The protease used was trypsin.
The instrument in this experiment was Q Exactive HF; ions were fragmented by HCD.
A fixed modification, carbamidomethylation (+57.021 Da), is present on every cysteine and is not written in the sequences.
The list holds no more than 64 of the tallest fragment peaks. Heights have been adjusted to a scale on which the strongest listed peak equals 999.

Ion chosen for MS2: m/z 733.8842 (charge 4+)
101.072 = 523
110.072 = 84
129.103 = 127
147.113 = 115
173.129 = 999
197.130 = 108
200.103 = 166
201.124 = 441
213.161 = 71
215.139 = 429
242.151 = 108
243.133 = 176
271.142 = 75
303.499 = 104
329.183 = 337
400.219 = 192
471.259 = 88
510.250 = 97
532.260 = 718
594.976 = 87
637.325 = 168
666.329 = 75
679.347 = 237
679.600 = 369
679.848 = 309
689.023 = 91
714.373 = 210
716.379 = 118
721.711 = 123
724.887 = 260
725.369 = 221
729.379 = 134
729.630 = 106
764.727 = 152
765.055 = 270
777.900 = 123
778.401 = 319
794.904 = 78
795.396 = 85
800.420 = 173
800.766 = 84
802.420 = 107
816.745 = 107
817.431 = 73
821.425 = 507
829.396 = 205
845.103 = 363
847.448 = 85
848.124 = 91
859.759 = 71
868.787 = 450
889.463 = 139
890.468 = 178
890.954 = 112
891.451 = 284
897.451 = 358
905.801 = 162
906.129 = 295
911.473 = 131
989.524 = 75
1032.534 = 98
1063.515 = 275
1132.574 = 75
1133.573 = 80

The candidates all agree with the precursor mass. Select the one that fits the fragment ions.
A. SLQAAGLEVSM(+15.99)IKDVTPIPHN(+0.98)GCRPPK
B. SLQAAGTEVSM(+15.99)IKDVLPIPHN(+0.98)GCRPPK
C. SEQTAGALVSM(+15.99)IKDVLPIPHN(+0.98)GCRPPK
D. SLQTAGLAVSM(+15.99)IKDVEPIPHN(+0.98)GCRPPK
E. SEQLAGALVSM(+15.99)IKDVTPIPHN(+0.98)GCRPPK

SLQAAGLEVSM(+15.99)IKDVTPIPHN(+0.98)GCRPPK, choice A.

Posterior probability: 98%
Marked peaks: 173.129 a2, 532.260 y9 2+, 101.072 Q immonium, 821.425 y22 3+, 868.787 y24 3+, 201.124 b2, 215.139 internal-LE-CO, 845.103 y23 3+, 329.183 b3, 679.848 y12-NH3 2+ 13C, 1063.515 y9, 765.055 y20 3+ 13C, 679.347 y12-NH3 2+, 714.373 y6, 829.396 y7, 400.219 b4, 243.133 internal-LE, 637.325 y11 2+, 200.103 internal-QA, 764.727 y20 3+, 729.379 prec-H2O 4+, 911.473 y25 3+, 129.103 y1-H2O, 721.711 y19 3+, 147.113 y1, 242.151 internal-LQ, 802.420 y21 3+, 729.630 prec-NH3 4+, 1032.534 y18 2+, 471.259 b5, 110.072 H immonium, 794.904 y14 2+, 271.142 internal-QAA